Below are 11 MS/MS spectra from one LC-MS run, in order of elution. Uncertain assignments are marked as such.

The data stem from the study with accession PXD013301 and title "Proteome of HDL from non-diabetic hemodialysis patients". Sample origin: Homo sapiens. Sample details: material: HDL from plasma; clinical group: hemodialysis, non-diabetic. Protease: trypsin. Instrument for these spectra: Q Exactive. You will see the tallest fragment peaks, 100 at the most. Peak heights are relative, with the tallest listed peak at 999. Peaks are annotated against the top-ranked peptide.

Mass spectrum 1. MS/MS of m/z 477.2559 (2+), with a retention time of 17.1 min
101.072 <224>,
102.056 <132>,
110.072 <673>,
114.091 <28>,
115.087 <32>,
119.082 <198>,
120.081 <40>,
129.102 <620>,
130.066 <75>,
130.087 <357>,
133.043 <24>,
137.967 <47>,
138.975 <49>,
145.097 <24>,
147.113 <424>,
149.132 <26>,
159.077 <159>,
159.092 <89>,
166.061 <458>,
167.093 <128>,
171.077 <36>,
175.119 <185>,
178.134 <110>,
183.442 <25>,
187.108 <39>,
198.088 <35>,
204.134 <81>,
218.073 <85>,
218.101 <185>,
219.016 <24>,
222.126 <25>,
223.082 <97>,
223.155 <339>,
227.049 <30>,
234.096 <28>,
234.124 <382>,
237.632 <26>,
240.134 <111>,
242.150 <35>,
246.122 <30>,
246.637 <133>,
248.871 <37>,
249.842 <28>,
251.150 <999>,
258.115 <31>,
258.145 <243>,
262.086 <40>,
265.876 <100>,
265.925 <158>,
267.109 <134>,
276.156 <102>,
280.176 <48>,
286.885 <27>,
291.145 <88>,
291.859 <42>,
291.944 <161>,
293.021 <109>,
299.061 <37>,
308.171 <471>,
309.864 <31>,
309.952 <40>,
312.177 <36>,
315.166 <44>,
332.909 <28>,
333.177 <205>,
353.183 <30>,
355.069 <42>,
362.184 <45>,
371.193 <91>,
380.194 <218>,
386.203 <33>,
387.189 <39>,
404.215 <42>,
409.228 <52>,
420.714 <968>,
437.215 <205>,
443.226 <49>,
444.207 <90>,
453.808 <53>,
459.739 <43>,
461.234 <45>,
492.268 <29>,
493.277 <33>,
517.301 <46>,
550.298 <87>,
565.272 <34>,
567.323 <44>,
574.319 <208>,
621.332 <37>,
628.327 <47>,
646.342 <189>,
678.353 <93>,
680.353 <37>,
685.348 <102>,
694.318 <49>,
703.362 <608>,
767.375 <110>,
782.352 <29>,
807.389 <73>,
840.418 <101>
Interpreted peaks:
ion	m/z
y1	147.113
y2	333.177
y3	461.234
y4	574.319
y5	703.362
y6	840.418
y6²⁺	420.714
b2	251.150
b3	380.194
b4	493.277
b5	621.332
b6	807.389
y1-H2O	129.102
y1-NH3	130.087
y2-H2O	315.166
y3-H2O	443.226
y3-NH3	444.207
y5-H2O	685.348
b3-H2O	362.184
a2	223.155
internal LQ	242.150
internal HE	267.109
internal ELQ-H2O	353.183
internal ELQ	371.193
Imm-Q	101.072
Imm-E	102.056
Imm-H	110.072
Peptide matches: {"LHELQE(+57.02)K": 0.70}

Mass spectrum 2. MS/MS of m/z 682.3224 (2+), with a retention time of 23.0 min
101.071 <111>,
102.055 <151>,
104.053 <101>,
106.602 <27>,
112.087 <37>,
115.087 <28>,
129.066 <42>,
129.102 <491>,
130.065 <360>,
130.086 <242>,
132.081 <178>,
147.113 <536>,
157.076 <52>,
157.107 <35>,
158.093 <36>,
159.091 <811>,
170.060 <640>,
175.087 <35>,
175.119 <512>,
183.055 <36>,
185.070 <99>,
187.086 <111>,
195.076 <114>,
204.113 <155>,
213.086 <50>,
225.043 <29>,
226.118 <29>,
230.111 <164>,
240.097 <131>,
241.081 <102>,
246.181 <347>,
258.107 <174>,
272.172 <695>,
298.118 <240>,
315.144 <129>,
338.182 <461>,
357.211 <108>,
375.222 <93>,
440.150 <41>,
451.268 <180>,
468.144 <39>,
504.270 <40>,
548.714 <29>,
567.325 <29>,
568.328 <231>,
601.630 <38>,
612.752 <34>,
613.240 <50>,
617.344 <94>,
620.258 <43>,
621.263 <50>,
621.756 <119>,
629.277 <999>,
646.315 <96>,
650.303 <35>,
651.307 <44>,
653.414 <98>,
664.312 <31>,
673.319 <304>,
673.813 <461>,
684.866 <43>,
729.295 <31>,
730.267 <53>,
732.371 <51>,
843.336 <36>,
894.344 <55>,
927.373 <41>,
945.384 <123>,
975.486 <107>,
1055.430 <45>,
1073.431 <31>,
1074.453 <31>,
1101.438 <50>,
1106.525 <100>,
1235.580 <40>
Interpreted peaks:
ion	m/z
y1	147.113
y2	246.181
y3	375.222
y4	504.270
y5	617.344
y6	732.371
y8	975.486
y9	1106.525
y10	1235.580
b2	258.107
y1-H2O	129.102
y1-NH3	130.086
y3-H2O	357.211
b2-H2O	240.097
b2-NH3	241.081
b6-H2O	729.295
b6-NH3	730.267
b7-NH3	843.336
b9-NH3	1101.438
a1	101.071
a2	230.111
prec-H2O²⁺	673.319
prec-NH3²⁺	673.813
Imm-E	102.055
Imm-M	104.053
Peptide matches: {"QEMS(+27.99)KDLEEVK": 0.60, "QEMSK(+27.99)DLEEVK": 0.30}
The fragments leave the site open.

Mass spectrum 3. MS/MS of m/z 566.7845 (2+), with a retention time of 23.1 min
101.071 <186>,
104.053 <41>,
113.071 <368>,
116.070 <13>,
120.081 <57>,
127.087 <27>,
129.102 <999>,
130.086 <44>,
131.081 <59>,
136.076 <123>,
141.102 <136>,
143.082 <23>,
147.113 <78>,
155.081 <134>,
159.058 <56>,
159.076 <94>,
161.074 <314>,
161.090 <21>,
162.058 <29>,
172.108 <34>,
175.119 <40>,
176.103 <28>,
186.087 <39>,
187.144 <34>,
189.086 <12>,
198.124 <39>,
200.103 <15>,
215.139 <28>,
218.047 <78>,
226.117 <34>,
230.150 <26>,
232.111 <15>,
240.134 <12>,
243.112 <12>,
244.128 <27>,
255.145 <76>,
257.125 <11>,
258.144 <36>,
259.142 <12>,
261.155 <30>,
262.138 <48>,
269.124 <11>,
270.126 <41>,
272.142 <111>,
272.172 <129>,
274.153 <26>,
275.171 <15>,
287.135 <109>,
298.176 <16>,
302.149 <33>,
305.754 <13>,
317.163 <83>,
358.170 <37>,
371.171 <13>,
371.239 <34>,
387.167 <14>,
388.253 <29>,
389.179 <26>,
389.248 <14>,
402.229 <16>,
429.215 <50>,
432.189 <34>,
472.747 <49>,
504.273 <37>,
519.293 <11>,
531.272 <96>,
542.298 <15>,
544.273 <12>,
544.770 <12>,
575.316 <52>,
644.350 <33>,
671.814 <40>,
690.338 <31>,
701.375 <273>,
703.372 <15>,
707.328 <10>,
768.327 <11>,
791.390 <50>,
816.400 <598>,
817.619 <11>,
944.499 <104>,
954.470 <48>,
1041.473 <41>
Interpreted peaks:
ion	m/z
y1	175.119
y2	272.172
y3	371.239
y4	531.272
y5	644.350
y6	701.375
y7	816.400
y8	944.499
y8²⁺	472.747
b2	317.163
b3	432.189
y2-NH3	255.145
a1	161.074
Imm-M	104.053
Peptide matches: {"(+57.02)-MKDGLC(+57.02)VPR": 0.80, "M(+57.02)KDGLC(+57.02)VPR": 0.10}
The fragments leave the site open.

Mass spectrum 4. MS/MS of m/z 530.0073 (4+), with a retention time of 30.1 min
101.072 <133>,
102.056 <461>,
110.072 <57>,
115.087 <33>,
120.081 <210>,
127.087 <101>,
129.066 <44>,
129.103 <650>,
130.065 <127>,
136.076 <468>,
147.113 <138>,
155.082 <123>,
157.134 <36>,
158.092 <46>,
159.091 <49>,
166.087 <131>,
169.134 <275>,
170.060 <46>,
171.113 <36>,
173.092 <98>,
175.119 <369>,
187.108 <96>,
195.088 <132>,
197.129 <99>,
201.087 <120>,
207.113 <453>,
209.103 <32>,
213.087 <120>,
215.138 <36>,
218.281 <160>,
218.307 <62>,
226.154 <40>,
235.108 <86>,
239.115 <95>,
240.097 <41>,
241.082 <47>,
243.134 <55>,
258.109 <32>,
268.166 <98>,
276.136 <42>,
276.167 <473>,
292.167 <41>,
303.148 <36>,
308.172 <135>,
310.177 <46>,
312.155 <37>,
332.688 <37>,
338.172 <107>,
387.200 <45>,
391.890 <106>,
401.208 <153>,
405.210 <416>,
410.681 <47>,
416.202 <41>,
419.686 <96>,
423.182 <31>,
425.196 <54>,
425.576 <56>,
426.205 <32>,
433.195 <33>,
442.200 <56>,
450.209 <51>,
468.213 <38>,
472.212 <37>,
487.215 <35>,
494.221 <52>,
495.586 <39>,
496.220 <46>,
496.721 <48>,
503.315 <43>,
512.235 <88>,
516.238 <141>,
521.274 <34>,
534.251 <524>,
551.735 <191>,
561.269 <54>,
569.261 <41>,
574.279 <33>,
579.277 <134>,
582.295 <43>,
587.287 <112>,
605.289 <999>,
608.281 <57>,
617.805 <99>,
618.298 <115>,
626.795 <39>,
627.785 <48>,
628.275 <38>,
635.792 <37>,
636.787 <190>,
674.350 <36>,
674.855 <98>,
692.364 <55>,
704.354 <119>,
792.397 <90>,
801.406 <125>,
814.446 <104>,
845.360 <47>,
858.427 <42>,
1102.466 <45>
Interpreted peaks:
ion	m/z
y1	175.119
y2	276.167
y3	405.210
y4	534.251
y5	605.289
y5²⁺	303.148
y6	704.354
y7	801.406
y7²⁺	401.208
b2	235.108
b5	579.277
b6	692.364
b7	845.360
b7²⁺	423.182
b9	1102.466
b9²⁺	551.735
b10²⁺	608.281
y1-NH3	158.092
y3-H2O	387.200
y4-H2O	516.238
y5-H2O	587.287
b5-H2O	561.269
b6-H2O	674.350
b6-NH3²⁺	338.172
a2	207.113
internal PV-CO	169.134
internal VA	171.113
internal AE-CO	173.092
internal PV	197.129
internal AE	201.087
internal LT	215.138
internal EQ-H2O	240.097
internal EL	243.134
internal EQ	258.109
internal PVA	268.166
internal YK	292.167
Imm-Q	101.072
Imm-E	102.056
Imm-Y	136.076
Peptide matches: {"AYKSELEEQLTPVAEETR with an aluminium ion in place of three protons (+23.958 Da); the site is not settled": 0.90}

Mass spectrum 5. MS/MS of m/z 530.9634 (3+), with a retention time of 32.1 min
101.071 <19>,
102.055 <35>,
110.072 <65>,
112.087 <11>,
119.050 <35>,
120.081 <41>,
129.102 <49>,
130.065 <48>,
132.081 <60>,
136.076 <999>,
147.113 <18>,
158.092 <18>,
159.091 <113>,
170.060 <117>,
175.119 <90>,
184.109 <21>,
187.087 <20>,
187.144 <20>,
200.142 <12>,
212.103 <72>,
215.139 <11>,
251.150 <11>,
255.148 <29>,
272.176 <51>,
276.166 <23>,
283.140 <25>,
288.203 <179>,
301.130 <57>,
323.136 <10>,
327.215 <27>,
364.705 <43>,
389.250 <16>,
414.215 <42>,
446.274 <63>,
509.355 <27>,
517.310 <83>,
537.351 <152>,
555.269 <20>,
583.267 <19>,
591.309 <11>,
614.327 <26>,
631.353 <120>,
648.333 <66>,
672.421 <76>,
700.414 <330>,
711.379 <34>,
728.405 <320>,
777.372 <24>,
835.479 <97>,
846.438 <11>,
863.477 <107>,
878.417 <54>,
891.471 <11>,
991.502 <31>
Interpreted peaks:
ion	m/z
y1	175.119
y2	276.166
y3	389.250
y4	446.274
y5	517.310
y6	631.353
y7	728.405
y7²⁺	364.705
y8	891.471
b2	327.215
b4	537.351
b5	700.414
b6	863.477
y1-NH3	158.092
y6-NH3	614.327
y7-NH3	711.379
a4	509.355
a5	672.421
a6	835.479
internal PN-CO	184.109
internal LT-CO	187.144
internal PN	212.103
internal LT	215.139
internal PNA	283.140
Imm-R-NH3	112.087
Imm-Y	136.076
Peptide matches: {"(+57.02)-RIPLYYPNAGLTR": 0.70}

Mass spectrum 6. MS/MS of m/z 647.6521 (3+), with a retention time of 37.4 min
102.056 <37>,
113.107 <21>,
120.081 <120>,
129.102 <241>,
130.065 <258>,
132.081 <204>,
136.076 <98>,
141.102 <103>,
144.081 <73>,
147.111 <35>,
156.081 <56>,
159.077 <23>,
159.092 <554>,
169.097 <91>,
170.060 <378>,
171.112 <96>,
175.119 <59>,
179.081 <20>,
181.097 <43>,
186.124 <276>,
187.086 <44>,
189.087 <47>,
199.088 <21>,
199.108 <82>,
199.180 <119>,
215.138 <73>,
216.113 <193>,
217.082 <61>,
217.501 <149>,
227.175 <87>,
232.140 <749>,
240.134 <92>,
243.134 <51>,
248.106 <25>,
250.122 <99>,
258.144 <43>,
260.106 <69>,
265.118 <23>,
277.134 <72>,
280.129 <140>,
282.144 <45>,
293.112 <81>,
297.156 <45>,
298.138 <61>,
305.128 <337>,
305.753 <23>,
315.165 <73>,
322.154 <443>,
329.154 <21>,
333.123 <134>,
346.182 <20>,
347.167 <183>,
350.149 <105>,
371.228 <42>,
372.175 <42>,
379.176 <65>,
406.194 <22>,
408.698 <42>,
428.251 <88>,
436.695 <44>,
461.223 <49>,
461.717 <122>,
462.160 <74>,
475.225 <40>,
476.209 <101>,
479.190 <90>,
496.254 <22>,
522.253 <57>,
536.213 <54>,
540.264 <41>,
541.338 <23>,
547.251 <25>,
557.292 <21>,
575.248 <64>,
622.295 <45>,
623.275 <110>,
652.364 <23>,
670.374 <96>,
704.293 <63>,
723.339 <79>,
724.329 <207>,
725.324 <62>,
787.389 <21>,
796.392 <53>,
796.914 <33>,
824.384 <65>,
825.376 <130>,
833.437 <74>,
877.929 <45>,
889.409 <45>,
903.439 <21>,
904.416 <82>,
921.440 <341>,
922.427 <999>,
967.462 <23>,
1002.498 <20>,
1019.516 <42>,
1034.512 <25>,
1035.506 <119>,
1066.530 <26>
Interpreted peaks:
ion	m/z
y1	175.119
y2	232.140
y3	346.182
y4	475.225
y5	622.295
y6	723.339
y7	824.384
y8	921.440
y8²⁺	461.223
y9	1034.512
y13²⁺	796.392
y14²⁺	877.929
b2	350.149
b3	479.190
y3-NH3	329.154
y8-H2O	903.439
y8-NH3	904.416
y13-H2O²⁺	787.389
b6-H2O	889.409
b7-H2O	1002.498
a2	322.154
internal EIE	372.175
internal YEI	406.194
Imm-E	102.056
Imm-F	120.081
Imm-Y	136.076
Imm-W	159.092
Peptide matches: {"WYEIEK(+58.01)IPTTFENGR": 0.75}

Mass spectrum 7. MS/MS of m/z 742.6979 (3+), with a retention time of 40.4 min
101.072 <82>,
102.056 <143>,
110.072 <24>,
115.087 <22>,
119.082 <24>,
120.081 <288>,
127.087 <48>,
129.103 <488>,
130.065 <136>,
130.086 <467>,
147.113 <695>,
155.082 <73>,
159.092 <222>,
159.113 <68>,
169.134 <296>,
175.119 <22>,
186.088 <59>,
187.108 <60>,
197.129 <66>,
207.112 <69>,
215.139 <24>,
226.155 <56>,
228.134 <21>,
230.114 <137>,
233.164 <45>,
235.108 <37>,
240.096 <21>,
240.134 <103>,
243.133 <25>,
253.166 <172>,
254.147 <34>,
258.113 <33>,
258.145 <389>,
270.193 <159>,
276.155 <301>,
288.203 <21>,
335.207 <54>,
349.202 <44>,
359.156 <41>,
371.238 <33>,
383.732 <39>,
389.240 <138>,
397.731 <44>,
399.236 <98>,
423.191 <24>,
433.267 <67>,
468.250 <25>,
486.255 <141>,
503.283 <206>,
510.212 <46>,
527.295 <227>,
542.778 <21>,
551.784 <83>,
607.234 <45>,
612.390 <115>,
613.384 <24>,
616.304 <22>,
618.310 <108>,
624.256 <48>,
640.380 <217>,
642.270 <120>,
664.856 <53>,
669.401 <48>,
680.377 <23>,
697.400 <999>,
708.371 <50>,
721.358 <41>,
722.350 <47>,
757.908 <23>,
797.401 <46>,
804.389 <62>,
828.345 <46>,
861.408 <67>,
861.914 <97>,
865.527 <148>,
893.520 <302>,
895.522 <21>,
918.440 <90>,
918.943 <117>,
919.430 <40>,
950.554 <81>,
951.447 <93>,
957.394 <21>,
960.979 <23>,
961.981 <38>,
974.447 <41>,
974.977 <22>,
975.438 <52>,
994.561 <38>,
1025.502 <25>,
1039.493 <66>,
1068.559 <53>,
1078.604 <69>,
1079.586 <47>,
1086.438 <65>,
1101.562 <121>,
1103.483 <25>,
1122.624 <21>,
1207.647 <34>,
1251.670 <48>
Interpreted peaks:
ion	m/z
y1	147.113
y2	276.155
y3	389.240
y4	503.283
y5	642.270
y6	828.345
b2	270.193
b3	399.236
b4	527.295
b5	640.380
b6	697.400
b6²⁺	349.202
b7²⁺	397.731
b8	893.520
b9	994.561
b10	1122.624
b11	1251.670
b15²⁺	919.430
y1-H2O	129.103
y1-NH3	130.086
y2-H2O	258.145
y4-NH3	486.255
y5-H2O	624.256
y8-H2O	1086.438
b2-NH3	253.166
b2-NH3²⁺	127.087
b6-NH3	680.377
a3	371.238
a6	669.401
a8	865.527
internal GP	155.082
internal PV-CO	169.134
internal PV	197.129
internal LE-CO	215.139
internal NL	228.134
internal TQ	230.114
internal LE	243.133
internal TQE	359.156
Imm-Q	101.072
Imm-E	102.056
Imm-F	120.081
Imm-W	159.092
Peptide matches: {"LREQLGPVTQEFWDNLEK with an aluminium ion in place of three protons (+23.958 Da); the site is not settled": 0.90}

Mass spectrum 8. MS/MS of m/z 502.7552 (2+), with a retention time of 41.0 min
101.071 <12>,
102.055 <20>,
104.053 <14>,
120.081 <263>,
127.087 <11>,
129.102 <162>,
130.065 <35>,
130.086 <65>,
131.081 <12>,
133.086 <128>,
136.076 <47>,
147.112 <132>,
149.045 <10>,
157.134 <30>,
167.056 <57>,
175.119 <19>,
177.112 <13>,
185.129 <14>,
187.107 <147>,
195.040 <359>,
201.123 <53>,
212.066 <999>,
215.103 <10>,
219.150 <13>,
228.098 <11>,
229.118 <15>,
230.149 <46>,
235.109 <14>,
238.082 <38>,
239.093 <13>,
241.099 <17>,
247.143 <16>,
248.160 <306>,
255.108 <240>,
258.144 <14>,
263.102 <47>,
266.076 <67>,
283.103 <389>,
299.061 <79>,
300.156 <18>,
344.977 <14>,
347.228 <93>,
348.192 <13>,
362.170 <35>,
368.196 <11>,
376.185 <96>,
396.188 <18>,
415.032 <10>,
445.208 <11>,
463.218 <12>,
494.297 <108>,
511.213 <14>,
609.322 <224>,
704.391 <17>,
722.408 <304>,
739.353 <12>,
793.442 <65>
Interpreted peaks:
ion	m/z
y1	147.112
y2	248.160
y3	347.228
y4	494.297
y5	609.322
y6	722.408
y7	793.442
b2	212.066
b3	283.103
b4	396.188
b5	511.213
y1-H2O	129.102
y1-NH3	130.086
y2-H2O	230.149
y6-H2O	704.391
b2-NH3	195.040
b3-NH3	266.076
a3	255.108
internal AL-CO	157.134
internal AL	185.129
internal VT	201.123
internal FV-CO	219.150
internal LD	229.118
internal DF-CO	235.109
internal FV	247.143
internal DF	263.102
internal ALD	300.156
internal FVT	348.192
internal DFV	362.170
internal LDF	376.185
internal DFVT	463.218
Imm-F	120.081
Peptide matches: {"N(-17.03)NALDFVTK": 0.35, "NN(-17.03)ALDFVTK": 0.35}
The fragments leave the site open.

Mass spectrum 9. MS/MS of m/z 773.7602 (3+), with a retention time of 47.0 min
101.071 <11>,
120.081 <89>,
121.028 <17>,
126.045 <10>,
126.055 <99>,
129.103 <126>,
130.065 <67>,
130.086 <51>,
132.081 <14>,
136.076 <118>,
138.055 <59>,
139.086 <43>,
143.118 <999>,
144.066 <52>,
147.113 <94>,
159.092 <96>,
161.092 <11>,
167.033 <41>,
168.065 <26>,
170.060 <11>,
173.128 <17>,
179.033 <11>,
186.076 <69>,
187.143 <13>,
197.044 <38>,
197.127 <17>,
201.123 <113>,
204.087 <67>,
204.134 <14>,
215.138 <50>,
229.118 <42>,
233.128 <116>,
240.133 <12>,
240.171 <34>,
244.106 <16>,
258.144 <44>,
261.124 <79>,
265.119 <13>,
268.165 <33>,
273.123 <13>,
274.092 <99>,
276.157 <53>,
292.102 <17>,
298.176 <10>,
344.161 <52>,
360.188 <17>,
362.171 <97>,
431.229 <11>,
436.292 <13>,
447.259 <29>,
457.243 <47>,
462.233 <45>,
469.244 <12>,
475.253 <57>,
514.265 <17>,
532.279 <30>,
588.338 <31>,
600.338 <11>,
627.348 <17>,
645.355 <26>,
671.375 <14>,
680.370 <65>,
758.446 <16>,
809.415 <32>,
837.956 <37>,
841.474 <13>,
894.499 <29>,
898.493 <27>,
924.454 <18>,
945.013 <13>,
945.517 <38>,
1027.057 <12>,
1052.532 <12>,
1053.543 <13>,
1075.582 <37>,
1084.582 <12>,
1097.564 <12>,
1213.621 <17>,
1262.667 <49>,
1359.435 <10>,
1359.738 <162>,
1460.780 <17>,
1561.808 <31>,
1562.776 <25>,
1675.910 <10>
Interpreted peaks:
ion	m/z
y1	147.113
y2	276.157
y3	462.233
y6	809.415
y7	924.454
y8	1052.532
y10	1262.667
y11	1359.738
y11²⁺	680.370
y12	1460.780
y13	1561.808
y14²⁺	837.956
y15²⁺	894.499
y16²⁺	945.013
b2	268.165
b3	431.229
b4	532.279
b5	645.355
b6	758.446
y1-H2O	129.103
y1-NH3	130.086
y2-H2O	258.144
y11-H2O²⁺	671.375
b4-H2O	514.265
b5-H2O	627.348
b7-H2O	841.474
a1	143.118
a2	240.171
internal SL-CO	173.128
internal TI-CO	187.143
internal TI-H2O	197.127
internal SL	201.123
internal TI	215.138
internal PY-CO	233.128
internal PY	261.124
internal YT	265.119
internal PYT-H2O	344.161
internal PYT	362.171
internal PPLK	436.292
internal PYTI	475.253
internal PYTII	588.338
Imm-F	120.081
Imm-Y	136.076
Imm-W	159.092
y8 13C	1053.543
Peptide matches: {"(+57.02)-LPYTIITTPPLKDFSLWEK": 0.75}

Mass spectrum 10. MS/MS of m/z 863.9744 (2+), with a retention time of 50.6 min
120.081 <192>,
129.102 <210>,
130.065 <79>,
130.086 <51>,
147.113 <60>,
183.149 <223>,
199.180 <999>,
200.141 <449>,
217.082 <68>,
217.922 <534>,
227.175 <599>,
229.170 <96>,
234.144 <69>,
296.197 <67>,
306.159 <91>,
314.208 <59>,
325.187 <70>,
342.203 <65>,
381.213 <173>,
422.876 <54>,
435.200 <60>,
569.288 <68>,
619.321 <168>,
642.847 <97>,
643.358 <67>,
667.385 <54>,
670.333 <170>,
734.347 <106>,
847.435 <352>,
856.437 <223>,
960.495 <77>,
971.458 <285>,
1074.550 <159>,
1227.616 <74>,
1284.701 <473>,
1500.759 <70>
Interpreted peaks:
ion	m/z
y2	306.159
y3	435.200
y5	619.321
y6	734.347
y7	847.435
y9	1074.550
y11	1284.701
y11²⁺	642.847
y13	1500.759
b2	227.175
b3	314.208
b3-H2O	296.197
a2	199.180
internal SE	217.082
internal PIN	325.187
internal IID	342.203
Peptide matches: {"LLSEPINIIDALEMR": 0.99}
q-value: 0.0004

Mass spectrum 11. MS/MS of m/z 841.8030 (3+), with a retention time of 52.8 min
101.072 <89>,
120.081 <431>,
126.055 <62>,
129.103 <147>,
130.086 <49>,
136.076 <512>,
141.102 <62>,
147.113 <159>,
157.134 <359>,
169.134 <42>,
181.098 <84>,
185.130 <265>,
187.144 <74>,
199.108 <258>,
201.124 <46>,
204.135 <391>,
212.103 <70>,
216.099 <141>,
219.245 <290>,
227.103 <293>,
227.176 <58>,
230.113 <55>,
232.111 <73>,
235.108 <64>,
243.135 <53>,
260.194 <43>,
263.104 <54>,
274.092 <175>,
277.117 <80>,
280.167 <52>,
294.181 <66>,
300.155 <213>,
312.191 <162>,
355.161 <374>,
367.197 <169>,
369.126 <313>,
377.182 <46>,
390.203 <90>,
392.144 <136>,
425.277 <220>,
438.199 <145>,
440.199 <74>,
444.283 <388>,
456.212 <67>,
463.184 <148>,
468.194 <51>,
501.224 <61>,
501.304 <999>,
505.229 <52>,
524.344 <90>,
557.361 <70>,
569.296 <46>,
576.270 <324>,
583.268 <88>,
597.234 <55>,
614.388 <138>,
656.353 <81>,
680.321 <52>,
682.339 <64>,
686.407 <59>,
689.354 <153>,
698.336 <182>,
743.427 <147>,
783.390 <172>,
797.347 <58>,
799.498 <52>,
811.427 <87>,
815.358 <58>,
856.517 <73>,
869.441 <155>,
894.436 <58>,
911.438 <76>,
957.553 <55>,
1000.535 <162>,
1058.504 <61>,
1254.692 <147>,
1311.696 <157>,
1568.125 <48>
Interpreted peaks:
ion	m/z
y1	147.113
y2	260.194
y4	444.283
y5	557.361
y6	743.427
y7	856.517
y8	957.553
y11	1311.696
y11²⁺	656.353
b2	185.130
b3	300.155
b5	576.270
b6	689.354
b9	1000.535
y1-H2O	129.103
y1-NH3	130.086
b8-H2O	869.441
a2	157.134
internal LPT-H2O	294.181
internal LPT	312.191
internal PEQ	355.161
internal FEL	390.203
internal DFE	392.144
internal LPTI	425.277
internal PEQT	456.212
internal ADFE	463.184
internal DFEL	505.229
internal PTIIV	524.344
internal PEQTI	569.296
Imm-Q	101.072
Imm-F	120.081
Peptide matches: {"IADFELPTIIVPEQTIE(+57.02)IPSIK": 0.50}